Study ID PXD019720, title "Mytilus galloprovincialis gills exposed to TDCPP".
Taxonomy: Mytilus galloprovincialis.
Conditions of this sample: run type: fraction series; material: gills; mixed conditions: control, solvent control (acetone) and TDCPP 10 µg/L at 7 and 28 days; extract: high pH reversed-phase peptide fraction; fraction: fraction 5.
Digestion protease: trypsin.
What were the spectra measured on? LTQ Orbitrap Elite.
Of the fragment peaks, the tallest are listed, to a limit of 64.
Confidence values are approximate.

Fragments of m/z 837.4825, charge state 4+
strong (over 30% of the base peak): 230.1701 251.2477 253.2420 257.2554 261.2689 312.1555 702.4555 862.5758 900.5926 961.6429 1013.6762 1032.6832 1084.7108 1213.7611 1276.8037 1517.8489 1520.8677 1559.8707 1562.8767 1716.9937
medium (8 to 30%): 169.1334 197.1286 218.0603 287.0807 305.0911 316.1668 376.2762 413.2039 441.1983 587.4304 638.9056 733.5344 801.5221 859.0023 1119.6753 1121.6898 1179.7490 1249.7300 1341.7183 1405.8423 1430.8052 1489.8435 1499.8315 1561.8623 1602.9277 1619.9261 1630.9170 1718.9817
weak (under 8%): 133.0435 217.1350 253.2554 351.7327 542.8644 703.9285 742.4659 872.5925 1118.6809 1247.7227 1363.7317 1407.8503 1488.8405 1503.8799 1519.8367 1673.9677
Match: [TMT6plex]-K[TMT6plex]DVVIAEC[Carbamidomethyl]GSLPVDEPFAVEK[TMT6plex]K[TMT6plex] (99%)
Calculated mass: 3345.9029 Da
Bonds covered: 20 of 21
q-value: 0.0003
Labelled peaks:
* 133.0435 = imm C(cam)
* 169.1334 = internal PV-CO
* 197.1286 = internal PV
* 218.0603 = internal C[Carbamidomethyl]G
* 230.1701 = intact tag
* 287.0807 = internal C[Carbamidomethyl]GS-H2O
* 305.0911 = internal C[Carbamidomethyl]GS
* 312.1555 = internal PVD
* 316.1668 = internal PFA
* 351.7327 = b2(2+)
* 376.2762 = y1
* 441.1983 = internal PVDE
* 542.8644 = b6(2+)
* 587.4304 = b1
* 638.9056 = y7(2+)
* 702.4555 = b2
* 733.5344 = y2
* 801.5221 = b3
* 859.0023 = y11(2+)
* 862.5758 = y3
* 872.5925 = a4
* 900.5926 = b4
* 961.6429 = y4
* 1013.6762 = b5
* 1032.6832 = y5
* 1084.7108 = b6
* 1179.7490 = y6
* 1213.7611 = b7
* 1276.8037 = y7
* 1405.8423 = y8
* 1430.8052 = b9
* 1489.8435 = a10
* 1499.8315 = b10-H2O
* 1517.8489 = b10
* 1520.8677 = y9
* 1602.9277 = y10-NH3
* 1619.9261 = y10
* 1630.9170 = b11
* 1673.9677 = p(2+)
* 1716.9937 = y11